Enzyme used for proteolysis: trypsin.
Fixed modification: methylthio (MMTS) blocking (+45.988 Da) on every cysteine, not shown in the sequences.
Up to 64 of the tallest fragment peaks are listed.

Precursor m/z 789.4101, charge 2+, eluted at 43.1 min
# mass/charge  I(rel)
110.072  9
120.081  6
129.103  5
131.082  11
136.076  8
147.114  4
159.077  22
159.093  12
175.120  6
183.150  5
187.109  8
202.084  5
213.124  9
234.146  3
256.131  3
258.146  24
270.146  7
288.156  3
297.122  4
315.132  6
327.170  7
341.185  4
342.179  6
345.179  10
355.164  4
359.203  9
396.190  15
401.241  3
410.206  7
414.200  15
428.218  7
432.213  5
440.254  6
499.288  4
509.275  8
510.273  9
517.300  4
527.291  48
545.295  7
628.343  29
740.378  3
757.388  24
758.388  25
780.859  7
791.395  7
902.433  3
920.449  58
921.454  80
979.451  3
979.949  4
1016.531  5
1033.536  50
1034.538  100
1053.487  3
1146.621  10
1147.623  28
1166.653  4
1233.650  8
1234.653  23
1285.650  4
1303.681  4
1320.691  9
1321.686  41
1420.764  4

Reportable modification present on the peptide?
Nope.

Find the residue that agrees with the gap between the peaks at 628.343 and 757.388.
The gap is 129.045, which matches glutamate (E), residue mass 129.043.

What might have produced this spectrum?
SAVSSIIYETPAPSR (prob. 99%)

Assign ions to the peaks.
920.45 = y8, 1033.54 = y9, 527.29 = y5, 628.34 = y6, 757.39 = y7, 258.15 = b3, 159.08 = b2, 414.20 = b5-H2O, 131.08 = a2, 345.18 = b4, 1146.62 = y10, 1320.69 = y12, 359.20 = y3, 510.27 = y5-NH3, 1233.65 = y11, 187.11 = int VS, 136.08 = Imm-Y, 270.15 = int TPA, 545.30 = b6, 327.17 = b4-H2O, 342.18 = y3-NH3, 175.12 = y1, 432.21 = b5, 517.30 = a6, 902.43 = y8-H2O, 288.16 = int SSI, 256.13 = int APS, 401.24 = int SSII

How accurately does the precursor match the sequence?
The error is -2.6 ppm, given a calculated m/z of 789.4121.

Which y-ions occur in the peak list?
y1, y3, y5, y6, y7, y8, y9, y10, y11 and y12.

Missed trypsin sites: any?
No missed sites.